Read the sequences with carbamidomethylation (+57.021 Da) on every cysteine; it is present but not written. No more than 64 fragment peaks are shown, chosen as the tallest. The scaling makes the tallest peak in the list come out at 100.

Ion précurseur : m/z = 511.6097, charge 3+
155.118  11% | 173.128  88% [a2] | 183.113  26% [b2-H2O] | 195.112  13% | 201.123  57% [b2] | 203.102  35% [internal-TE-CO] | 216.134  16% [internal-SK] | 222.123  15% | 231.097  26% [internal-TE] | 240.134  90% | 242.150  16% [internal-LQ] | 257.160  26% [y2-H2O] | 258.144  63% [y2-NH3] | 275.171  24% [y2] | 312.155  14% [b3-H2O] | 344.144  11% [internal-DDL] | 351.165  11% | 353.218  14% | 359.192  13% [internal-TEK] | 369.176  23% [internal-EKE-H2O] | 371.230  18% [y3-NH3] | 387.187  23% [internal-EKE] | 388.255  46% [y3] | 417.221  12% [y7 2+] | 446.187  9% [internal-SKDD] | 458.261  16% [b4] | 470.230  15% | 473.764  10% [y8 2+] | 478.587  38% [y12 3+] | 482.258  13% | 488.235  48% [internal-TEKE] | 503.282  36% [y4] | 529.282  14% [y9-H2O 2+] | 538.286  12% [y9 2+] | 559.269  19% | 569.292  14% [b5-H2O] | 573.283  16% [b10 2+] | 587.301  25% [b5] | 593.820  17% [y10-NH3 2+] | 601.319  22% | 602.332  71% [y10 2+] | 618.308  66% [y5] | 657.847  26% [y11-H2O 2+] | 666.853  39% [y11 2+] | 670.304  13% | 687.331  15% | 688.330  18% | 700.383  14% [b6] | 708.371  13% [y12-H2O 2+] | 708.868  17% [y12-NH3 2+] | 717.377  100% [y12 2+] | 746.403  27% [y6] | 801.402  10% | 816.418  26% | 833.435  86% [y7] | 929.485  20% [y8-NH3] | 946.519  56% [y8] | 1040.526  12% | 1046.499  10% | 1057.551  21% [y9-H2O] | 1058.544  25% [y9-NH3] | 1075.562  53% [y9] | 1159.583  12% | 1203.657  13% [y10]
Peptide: VTEKEISKDDLQK
Match confidence: 99%
Alternatives: none
Modifications: none | Formula: C65H113N17O25 | Monoisotopic mass: 1531.8094 Da | Precursor error: -1.4 ppm | Intensity explained: 81% | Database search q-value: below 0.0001 | Protein: Trigger factor (tig, Q5LR43) | Taxon: Ruegeria pomeroyi | Stretches of unproven order: Q12-K13

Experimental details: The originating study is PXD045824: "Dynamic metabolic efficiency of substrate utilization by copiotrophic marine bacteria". Species listed for the study: Alteromonas macleodii and Ruegeria pomeroyi DSS-3. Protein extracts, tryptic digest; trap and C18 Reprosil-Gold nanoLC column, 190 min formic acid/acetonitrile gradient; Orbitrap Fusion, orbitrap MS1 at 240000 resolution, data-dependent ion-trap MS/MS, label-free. Digestion: trypsin. Note that the instrument was Orbitrap Fusion.